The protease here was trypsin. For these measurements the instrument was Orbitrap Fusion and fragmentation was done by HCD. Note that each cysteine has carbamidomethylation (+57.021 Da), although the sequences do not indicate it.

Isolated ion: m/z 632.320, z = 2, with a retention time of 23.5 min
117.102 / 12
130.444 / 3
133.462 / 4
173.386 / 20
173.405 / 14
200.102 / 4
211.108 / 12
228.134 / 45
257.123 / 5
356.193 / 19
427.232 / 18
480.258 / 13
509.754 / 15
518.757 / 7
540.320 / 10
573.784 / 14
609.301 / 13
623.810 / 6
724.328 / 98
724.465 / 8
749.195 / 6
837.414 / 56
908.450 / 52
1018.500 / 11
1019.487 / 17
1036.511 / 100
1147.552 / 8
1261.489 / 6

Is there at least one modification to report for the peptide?
Yes, record deamidation on N6.

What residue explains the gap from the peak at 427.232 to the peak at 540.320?
Spacing 113.088 -> leucine or isoleucine (L/I), residue mass 113.084.

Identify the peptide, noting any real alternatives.
VQQAIN(+0.98)EAYAR
Confidence: 99%

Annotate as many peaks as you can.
{"1036.511": "y9", "724.328": "y6", "837.414": "y7", "908.450": "y8", "228.134": "b2", "356.193": "b3", "427.232": "b4", "1019.487": "y9-NH3", "509.754": "y9-H2O++", "573.784": "y10-H2O++", "609.301": "y5", "480.258": "y4", "211.108": "b2-NH3", "1018.500": "b9", "540.320": "b5", "1147.552": "y10-NH3", "518.757": "y9++", "623.810": "precursor-NH3++", "200.102": "internal-QA"}

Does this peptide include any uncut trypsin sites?
Missed sites: 0.

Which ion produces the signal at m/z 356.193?
The peak at m/z 356.193 belongs to b3, i.e. the first 3 residues (VQQ), charge 1+.

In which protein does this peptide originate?
NADH-quinone oxidoreductase subunit 1 (nqo1, A0A0D8FWY3), residues 132 to 142.